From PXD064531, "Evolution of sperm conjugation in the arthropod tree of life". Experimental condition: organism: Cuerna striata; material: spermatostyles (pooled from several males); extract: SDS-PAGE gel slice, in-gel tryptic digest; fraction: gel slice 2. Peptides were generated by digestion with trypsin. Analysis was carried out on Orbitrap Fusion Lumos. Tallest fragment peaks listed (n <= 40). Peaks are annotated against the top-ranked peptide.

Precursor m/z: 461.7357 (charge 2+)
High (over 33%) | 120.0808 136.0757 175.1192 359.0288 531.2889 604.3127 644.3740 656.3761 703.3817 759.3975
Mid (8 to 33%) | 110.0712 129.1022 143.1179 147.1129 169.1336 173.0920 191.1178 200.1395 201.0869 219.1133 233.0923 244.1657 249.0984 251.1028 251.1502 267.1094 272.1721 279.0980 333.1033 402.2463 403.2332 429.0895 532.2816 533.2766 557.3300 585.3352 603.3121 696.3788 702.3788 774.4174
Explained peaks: 136.0757: Y immonium, 175.1192: y1, 251.1028: a2, 279.0980: b2, 402.2463: y3, 531.2889: y4, 644.3740: y5, 759.3975: y6
Best match: YDIENLR [confident, 99%]
Calculated mass: 921.4556 Da; Precursor error: +1.4 ppm; Matched intensity: 32%; From protein: Serine/threonine-protein phosphatase (g.16294, A0A1B6GZS5); Precursor neutral mass: 921.457 Da; Stretches of unproven order: N5-L6